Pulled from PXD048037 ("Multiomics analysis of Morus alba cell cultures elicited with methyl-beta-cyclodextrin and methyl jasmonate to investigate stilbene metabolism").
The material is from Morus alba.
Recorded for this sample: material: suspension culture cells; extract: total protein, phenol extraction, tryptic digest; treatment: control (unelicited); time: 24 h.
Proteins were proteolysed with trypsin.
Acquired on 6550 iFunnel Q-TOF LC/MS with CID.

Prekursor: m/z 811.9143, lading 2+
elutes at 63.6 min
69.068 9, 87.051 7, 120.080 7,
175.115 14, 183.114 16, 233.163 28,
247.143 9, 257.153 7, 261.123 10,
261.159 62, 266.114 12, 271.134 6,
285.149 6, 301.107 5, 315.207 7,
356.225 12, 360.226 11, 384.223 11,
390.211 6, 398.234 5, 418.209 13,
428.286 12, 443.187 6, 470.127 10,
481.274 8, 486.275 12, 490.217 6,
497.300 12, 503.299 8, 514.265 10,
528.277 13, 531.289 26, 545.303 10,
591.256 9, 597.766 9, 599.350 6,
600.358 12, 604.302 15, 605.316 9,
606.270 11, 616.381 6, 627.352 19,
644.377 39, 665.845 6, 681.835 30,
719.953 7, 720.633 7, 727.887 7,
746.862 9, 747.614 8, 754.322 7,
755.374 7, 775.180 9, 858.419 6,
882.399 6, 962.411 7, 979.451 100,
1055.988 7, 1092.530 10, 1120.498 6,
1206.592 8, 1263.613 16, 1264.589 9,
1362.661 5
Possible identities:
1. IFVGNLPYDVDSQR [99%]
Mods: none; Formula: C73H111N19O23; Mass error: +2.5 ppm; Intensity explained: 59%; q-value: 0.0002; Protein match: 31 kDa ribonucleoprotein (L484_018949, W9RV57); Residues: 143-156; Precursor neutral mass: 1621.814 Da
Matched peaks:
69.068 9 = unknown, 87.051 7 = unknown, 120.080 7 = imm F,
175.115 14 = unknown, 183.114 16 = unknown, 233.163 28 = a2,
247.143 9 = internal FV, 257.153 7 = unknown, 261.123 10 = internal PY,
261.159 62 = b2, 266.114 12 = unknown, 271.134 6 = unknown,
285.149 6 = unknown, 301.107 5 = unknown, 315.207 7 = unknown,
356.225 12 = unknown, 360.226 11 = b3, 384.223 11 = internal VGNL,
390.211 6 = y3, 398.234 5 = unknown, 418.209 13 = internal FVGN,
428.286 12 = unknown, 443.187 6 = unknown, 470.127 10 = unknown,
481.274 8 = unknown, 486.275 12 = unknown, 490.217 6 = unknown,
497.300 12 = unknown, 503.299 8 = a5, 514.265 10 = b5-NH3,
528.277 13 = unknown, 531.289 26 = b5, 545.303 10 = unknown,
591.256 9 = unknown, 597.766 9 = unknown, 599.350 6 = unknown,
600.358 12 = unknown, 604.302 15 = y5, 605.316 9 = unknown,
606.270 11 = unknown, 616.381 6 = a6, 627.352 19 = b6-NH3,
644.377 39 = b6, 665.845 6 = unknown, 681.835 30 = y12(2+),
719.953 7 = unknown, 720.633 7 = unknown, 727.887 7 = unknown,
746.862 9 = y13-NH3(2+), 747.614 8 = unknown, 754.322 7 = unknown,
755.374 7 = y13(2+), 775.180 9 = unknown, 858.419 6 = unknown,
882.399 6 = y7, 962.411 7 = y8-NH3, 979.451 100 = y8,
1055.988 7 = unknown, 1092.530 10 = y9, 1120.498 6 = unknown,
1206.592 8 = y10, 1263.613 16 = y11, 1264.589 9 = unknown,
1362.661 5 = y12